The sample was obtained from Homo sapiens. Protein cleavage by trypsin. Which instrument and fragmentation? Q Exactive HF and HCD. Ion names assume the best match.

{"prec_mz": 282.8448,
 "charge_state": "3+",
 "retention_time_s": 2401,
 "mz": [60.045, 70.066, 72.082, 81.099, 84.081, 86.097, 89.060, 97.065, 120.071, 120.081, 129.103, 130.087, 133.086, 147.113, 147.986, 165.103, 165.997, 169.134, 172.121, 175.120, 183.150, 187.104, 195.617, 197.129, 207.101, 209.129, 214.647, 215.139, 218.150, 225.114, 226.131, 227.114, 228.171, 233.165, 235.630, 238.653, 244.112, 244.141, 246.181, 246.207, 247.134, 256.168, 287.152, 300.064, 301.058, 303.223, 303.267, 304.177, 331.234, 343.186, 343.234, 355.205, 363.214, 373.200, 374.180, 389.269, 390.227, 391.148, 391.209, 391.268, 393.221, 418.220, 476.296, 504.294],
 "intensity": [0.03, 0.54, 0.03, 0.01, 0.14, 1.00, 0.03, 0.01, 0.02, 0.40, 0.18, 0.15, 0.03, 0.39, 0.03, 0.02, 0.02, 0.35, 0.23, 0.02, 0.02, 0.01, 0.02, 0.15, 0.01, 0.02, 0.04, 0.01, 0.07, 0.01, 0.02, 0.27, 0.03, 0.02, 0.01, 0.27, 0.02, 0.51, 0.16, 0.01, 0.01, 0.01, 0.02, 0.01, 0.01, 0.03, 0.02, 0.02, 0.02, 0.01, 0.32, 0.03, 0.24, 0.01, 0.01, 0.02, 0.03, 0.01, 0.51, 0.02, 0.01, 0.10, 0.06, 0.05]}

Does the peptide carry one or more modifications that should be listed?
None.

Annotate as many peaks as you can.
60.045,a1
70.066,imm. P
72.082,imm. V
84.081,imm. K-17
86.097,imm. L/I
120.081,imm. F
129.103,y1-18
130.087,y1-17
147.113,y1
169.134,PV-28 internal
172.121,y3(2+)
187.104,b3-18(2+)
197.129,PV internal
226.131,b2-18
227.114,b2-17
228.171,y2-18
244.141,b2
246.181,y2
304.177,RF internal
343.234,y3
363.214,a3
373.200,b3-18
374.180,b3-17
391.209,b3
476.296,a4
504.294,b4

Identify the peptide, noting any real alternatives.
1) SRFLPVK (confidence 90%)

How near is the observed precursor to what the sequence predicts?
Against the calculated m/z of 282.8447, the error is +0.3 ppm.